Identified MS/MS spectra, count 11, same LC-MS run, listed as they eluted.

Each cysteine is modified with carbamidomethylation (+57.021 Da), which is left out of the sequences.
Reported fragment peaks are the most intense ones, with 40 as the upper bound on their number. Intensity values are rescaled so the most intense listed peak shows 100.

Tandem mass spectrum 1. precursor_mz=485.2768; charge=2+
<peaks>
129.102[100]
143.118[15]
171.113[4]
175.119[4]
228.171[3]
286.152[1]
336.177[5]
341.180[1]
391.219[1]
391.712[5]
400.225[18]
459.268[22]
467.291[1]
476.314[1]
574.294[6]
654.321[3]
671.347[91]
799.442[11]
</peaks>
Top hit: AVKPDGVQR
Estimated confidence: 0.99
Not ruled out: none close
Mods: none; Calculated monoisotopic mass: 968.5403 Da; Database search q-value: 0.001
Marked peaks: y1+ +R = 175.119, y4+ +GVQ = 459.268, y5+ +D = 574.294, y6+ +P = 671.347, y6++ = 336.177, y7+ +K = 799.442, y7++ = 400.225, b2+ +AV = 171.113, y2-NH3+ = 286.152, y6-NH3+ = 654.321, y7-H2O++ = 391.219, y7-NH3++ = 391.712, a2+ = 143.118, int VK = 228.171, int KPD = 341.180

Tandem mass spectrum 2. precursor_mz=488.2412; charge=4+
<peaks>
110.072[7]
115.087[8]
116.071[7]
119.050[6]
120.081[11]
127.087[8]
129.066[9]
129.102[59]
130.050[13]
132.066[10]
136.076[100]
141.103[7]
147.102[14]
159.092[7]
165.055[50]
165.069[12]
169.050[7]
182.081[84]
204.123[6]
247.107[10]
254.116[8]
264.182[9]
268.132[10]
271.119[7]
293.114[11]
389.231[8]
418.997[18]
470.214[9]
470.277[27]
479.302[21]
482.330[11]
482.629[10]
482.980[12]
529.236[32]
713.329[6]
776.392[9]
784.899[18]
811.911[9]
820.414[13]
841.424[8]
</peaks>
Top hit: QERDPSKIKWGDAGAEY
Estimated confidence: 0.90
Not ruled out: none close
Mods: none; Calculated monoisotopic mass: 1948.9279 Da; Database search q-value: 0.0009; Protein: Glyceraldehyde-3-phosphate dehydrogenase (GAPDH, P04406)
Marked peaks: y1+ +Y = 182.081, b4+ = 529.236, b6+ +PS = 713.329, b7+ +K = 841.424, b14++ = 784.899, b15++ +A = 820.414, y2-H2O+ = 293.114, b14-NH3++ = 776.392, b15-NH3++ = 811.911, int AG = 129.066, imm. Y = 136.076, imm. W = 159.092

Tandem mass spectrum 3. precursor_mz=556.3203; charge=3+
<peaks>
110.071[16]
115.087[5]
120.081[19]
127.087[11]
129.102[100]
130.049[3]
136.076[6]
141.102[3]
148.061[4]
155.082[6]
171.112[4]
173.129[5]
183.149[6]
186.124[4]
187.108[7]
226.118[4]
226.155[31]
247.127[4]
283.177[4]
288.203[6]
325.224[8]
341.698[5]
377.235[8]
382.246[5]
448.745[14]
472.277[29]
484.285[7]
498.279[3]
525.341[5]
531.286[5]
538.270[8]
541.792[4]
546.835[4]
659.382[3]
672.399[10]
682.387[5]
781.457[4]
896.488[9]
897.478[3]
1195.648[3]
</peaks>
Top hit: GPKVKGDVDVSLPKVE
Estimated confidence: 0.99
Not ruled out: none close
Mods: none; Calculated monoisotopic mass: 1665.9301 Da; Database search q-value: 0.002; Protein: Neuroblast differentiation-associated protein AHNAK (AHNAK, Q09666)
Marked peaks: y1+ +E = 148.061, y2+ +V = 247.127, y4+ +PK = 472.277, y6+ +SL = 672.399, b2+ +GP = 155.082, b3+ +K = 283.177, b4+ +V = 382.246, b7+ +KGD = 682.387, b7++ = 341.698, b8+ +V = 781.457, b9+ +D = 896.488, b9++ = 448.745, b10++ +V = 498.279, b11++ +S = 541.792, y1-H2O+ = 130.049, y7-H2O++ = 377.235, a2+ = 127.087, int PKV = 325.224

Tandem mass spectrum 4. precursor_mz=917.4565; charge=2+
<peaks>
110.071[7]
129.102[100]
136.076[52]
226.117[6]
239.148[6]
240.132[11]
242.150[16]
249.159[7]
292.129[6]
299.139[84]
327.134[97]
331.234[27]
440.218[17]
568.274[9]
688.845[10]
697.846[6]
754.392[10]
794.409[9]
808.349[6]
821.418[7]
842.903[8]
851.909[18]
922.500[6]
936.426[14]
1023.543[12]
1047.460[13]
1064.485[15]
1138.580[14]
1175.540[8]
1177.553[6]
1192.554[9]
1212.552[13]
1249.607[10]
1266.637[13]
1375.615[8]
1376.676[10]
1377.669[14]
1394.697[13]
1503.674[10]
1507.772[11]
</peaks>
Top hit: YYIQQDTKGDYQKAL
Estimated confidence: 0.99
Not ruled out: none close
Mods: none; Calculated monoisotopic mass: 1832.8945 Da; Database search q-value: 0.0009
Marked peaks: y3+ +KAL = 331.234, y7+ = 794.409, y8+ +K = 922.500, y9+ +T = 1023.543, y10+ +D = 1138.580, y11+ +Q = 1266.637, y12+ +Q = 1394.697, y12++ = 697.846, y13+ +I = 1507.772, y13++ = 754.392, b2+ +YY = 327.134, b3+ +I = 440.218, b4+ +Q = 568.274, b10+ = 1212.552, b11+ +Y = 1375.615, b12+ +Q = 1503.674, b14++ +KA = 851.909, y11-NH3+ = 1249.607, y12-H2O+ = 1376.676, y12-NH3+ = 1377.669, y12-H2O++ = 688.845, b14-H2O++ = 842.903, a2+ = 299.139, int IQ = 242.150, int YQ = 292.129, imm. Y = 136.076

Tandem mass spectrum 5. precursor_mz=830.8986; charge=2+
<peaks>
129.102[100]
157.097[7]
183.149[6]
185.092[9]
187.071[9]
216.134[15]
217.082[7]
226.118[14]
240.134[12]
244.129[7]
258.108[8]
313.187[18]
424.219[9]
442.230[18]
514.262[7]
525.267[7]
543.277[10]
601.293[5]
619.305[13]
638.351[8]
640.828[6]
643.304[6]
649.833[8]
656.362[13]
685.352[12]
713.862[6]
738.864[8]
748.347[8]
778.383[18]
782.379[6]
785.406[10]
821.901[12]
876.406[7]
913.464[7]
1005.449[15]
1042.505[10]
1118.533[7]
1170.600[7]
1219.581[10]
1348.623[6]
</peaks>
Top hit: PSKETIEQEKQAGES
Estimated confidence: 0.90
Not ruled out: none close
Mods: none; Calculated monoisotopic mass: 1659.7952 Da; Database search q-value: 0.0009; Protein: Thymosin beta-4 (TMSB4X, P62328)
Marked peaks: y6+ = 619.305, y7+ +E = 748.347, y8+ +Q = 876.406, y9+ +E = 1005.449, y10+ +I = 1118.533, y11+ +T = 1219.581, y12+ +E = 1348.623, y13++ +K = 738.864, y14++ +S = 782.379, b2+ +PS = 185.092, b3+ +K = 313.187, b4+ +E = 442.230, b5+ +T = 543.277, b6+ +I = 656.362, b7+ +E = 785.406, b8+ +Q = 913.464, b9+ +E = 1042.505, b10+ +K = 1170.600, b11++ +Q = 649.833, b12++ +A = 685.352, b13++ +G = 713.862, b14++ +E = 778.383, y2-H2O+ = 217.082, y6-H2O+ = 601.293, b4-H2O+ = 424.219, b5-H2O+ = 525.267, b6-H2O+ = 638.351, b11-H2O++ = 640.828, a2+ = 157.097, p-H2O++ = 821.901, int GE = 187.071, int SK = 216.134, int EQ = 258.108, int QEKQ = 514.262

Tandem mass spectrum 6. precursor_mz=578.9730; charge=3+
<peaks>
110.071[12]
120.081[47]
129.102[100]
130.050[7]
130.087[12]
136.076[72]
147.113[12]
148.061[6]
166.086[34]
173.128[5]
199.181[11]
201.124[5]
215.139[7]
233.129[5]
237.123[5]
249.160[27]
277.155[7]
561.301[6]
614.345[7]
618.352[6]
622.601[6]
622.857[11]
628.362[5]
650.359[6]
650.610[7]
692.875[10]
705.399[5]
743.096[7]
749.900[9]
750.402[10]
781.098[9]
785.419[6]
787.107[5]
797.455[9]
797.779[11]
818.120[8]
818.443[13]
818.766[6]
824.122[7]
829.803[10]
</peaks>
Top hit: ESIRKEVKGDLENAF
Estimated confidence: 0.90
Not ruled out: none close
Mods: none; Calculated monoisotopic mass: 1733.8948 Da; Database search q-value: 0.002
Marked peaks: y1+ +F = 166.086, y2+ +A = 237.123, b11++ = 628.362, b12++ +E = 692.875, b13++ +N = 749.900, b14++ +A = 785.419, imm. F = 120.081, b13++ M+1 = 750.402

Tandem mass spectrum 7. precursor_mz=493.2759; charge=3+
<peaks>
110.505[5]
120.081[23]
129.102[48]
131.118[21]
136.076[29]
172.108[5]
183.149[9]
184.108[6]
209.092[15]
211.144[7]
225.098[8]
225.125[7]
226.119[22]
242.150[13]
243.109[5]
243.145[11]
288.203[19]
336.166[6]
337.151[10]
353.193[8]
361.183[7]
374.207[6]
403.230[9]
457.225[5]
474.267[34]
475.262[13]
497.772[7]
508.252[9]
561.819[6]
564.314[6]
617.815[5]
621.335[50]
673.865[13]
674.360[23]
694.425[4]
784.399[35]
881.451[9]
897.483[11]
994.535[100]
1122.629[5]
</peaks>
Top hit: IQNKPLYFADRL
Estimated confidence: 0.99
Not ruled out: none close
Mods: none; Calculated monoisotopic mass: 1476.8089 Da; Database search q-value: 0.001; Protein: Annexin A2 (ANXA2, P07355)
Marked peaks: y2+ +RL = 288.203, y3+ +D = 403.230, y4+ +A = 474.267, y5+ +F = 621.335, y6+ +Y = 784.399, y7+ +L = 897.483, y8+ +P = 994.535, y8++ = 497.772, y9+ +K = 1122.629, y9++ = 561.819, b2+ +IQ = 242.150, b6+ = 694.425, b11++ = 673.865, y11-NH3++ = 674.360, b2-NH3+ = 225.125, b5-NH3+ = 564.314, int PL-CO = 183.149, int PL = 211.144, int QN = 243.109, int NK = 243.145, int PLY = 374.207, imm. F = 120.081, imm. Y = 136.076

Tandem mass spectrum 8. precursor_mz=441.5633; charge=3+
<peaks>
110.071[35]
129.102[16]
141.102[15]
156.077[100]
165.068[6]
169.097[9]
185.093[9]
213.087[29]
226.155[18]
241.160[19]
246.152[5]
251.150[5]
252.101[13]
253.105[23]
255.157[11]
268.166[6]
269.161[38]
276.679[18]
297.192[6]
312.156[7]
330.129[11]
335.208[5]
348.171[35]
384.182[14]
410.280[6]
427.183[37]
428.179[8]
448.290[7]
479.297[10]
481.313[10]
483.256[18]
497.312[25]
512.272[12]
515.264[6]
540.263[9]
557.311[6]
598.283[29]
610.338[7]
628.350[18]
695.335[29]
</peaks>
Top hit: APKISMPDVDLH
Estimated confidence: 0.99
Not ruled out: none close
Mods: none; Calculated monoisotopic mass: 1321.6700 Da; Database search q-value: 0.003; Protein: Neuroblast differentiation-associated protein AHNAK (AHNAK, Q09666)
Marked peaks: y1+ +H = 156.077, y2+ +L = 269.161, y4+ +VD = 483.256, y5+ +D = 598.283, y6+ +P = 695.335, y6++ = 348.171, b2+ +AP = 169.097, b3+ +K = 297.192, b4+ +I = 410.280, b5+ +S = 497.312, b6+ +M = 628.350, y2-H2O+ = 251.150, b5-H2O+ = 479.297, b6-H2O+ = 610.338, a2+ = 141.102, int PD-CO = 185.093, int PD = 213.087, int PK = 226.155, int PDV = 312.156, int DVD = 330.129, int PDVD = 427.183, int PDVDL = 540.263, int PKISM = 557.311, imm. H = 110.071

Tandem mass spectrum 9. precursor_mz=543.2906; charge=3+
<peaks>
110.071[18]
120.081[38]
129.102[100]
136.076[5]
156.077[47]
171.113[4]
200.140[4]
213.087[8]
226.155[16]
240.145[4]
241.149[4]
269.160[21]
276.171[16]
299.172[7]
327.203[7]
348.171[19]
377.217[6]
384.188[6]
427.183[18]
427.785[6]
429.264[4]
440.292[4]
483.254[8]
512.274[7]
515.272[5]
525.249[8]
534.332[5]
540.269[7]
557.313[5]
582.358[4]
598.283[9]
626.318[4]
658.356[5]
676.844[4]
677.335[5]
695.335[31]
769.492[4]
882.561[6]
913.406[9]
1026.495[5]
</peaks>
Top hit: FKTPKISMPDVDLH
Estimated confidence: 0.99
Not ruled out: none close
Mods: none; Calculated monoisotopic mass: 1626.8440 Da; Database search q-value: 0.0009; Protein: Neuroblast differentiation-associated protein AHNAK (AHNAK, Q09666)
Marked peaks: y1+ +H = 156.077, y2+ +L = 269.160, y3+ +D = 384.188, y4+ +V = 483.254, y5+ +D = 598.283, y6+ +P = 695.335, y6++ = 348.171, y8+ +SM = 913.406, y9+ +I = 1026.495, y11++ +PK = 626.318, y12++ +T = 676.844, b2+ +FK = 276.171, b3+ +T = 377.217, int PD = 213.087, int PK = 226.155, int KTP = 327.203, int PDVD = 427.183, int PDVDL = 540.269, int PKISM = 557.313, imm. H = 110.071, imm. F = 120.081

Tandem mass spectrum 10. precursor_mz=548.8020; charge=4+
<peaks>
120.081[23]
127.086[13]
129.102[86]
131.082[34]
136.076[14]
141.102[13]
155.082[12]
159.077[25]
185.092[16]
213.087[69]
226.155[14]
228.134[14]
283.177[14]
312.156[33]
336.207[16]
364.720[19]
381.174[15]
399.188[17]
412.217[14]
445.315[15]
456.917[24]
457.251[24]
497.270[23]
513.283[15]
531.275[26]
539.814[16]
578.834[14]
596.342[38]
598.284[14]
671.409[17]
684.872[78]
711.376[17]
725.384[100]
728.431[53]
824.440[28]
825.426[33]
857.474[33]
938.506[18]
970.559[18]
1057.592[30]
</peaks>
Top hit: GPKVDVEVPDVSLEGPEGKLK
Estimated confidence: 0.99
Not ruled out: none close
Mods: none; Calculated monoisotopic mass: 2191.1736 Da; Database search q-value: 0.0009; Protein: Neuroblast differentiation-associated protein AHNAK (AHNAK, Q09666)
Marked peaks: y4+ = 445.315, y6+ +PE = 671.409, y6++ = 336.207, y7+ +G = 728.431, y7++ = 364.720, y8+ +E = 857.474, y9+ +L = 970.559, y10+ +S = 1057.592, y11++ +V = 578.834, y13++ +PD = 684.872, y13+++ = 456.917, b2+ +GP = 155.082, b3+ +K = 283.177, b5+ +VD = 497.270, b6+ +V = 596.342, b7+ +E = 725.384, y1-H2O+ = 129.102, a2+ = 127.086, int PD-CO = 185.092, int PD = 213.087, int PK = 226.155, int VPD = 312.156, int PDVS = 399.188, int PEGK = 412.217, y13+++ M+1 = 457.251

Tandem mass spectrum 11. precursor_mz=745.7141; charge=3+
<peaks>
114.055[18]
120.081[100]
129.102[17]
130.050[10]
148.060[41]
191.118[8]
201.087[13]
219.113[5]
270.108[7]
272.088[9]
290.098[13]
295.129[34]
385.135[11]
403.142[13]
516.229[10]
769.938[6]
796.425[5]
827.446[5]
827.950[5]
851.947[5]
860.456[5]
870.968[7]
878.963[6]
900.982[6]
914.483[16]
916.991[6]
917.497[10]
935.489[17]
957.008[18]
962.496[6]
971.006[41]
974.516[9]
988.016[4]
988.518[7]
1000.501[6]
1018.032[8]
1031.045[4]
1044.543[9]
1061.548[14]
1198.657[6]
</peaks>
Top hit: [+42.0106]-ASSDIQVKELEKRASGQAFE
Estimated confidence: 0.99
Not ruled out: none close
Mods: acetylation on the N-terminus; Calculated monoisotopic mass: 2234.1179 Da; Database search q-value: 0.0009; Protein: Stathmin (STMN1, P16949)
Marked peaks: y1+ +E = 148.060, y2+ +F = 295.129, y14++ = 796.425, y15++ +Q = 860.456, y16++ +I = 916.991, y17++ +D = 974.516, y18++ +S = 1018.032, y19++ +S = 1061.548, b1+ +[+42.0106]-A = 114.055, b2+ +S = 201.087, b4+ +SD = 403.142, b5+ +I = 516.229, b9+ = 1000.501, b17++ = 935.489, b18++ +A = 971.006, b19++ +F = 1044.543, y1-H2O+ = 130.050, y15-NH3++ = 851.947, b3-H2O+ = 270.108, b4-H2O+ = 385.135, b18-NH3++ = 962.496, int AF-CO = 191.118, int AF = 219.113, int SSD-H2O = 272.088, int SSD = 290.098, imm. F = 120.081, y16++ M+1 = 917.497

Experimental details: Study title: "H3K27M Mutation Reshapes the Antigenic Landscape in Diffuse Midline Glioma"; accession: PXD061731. Sample from Homo sapiens. Cell pellets lysed in CHAPS buffer; HLA-I complexes immunoprecipitated with W6/32 on magnetic protein A beads; acid elution, C18 cleanup, stepwise acetonitrile fractions pooled into three pools; nanoLC C18 90-min gradient, Orbitrap Exploris 480 DDA, HCD. Sample details: strain: BT245; material: cells; genotype: H3K27M knockout (mutant H3F3A allele disrupted); health: diffuse midline glioma, H3K27-altered; treatment: untreated; medium: tumour stem medium; extract: HLA class I immunoprecipitation (W6/32). A protease was not used on the sample before the peptides were measured. Data were collected with HCD fragmentation on Orbitrap Exploris 480.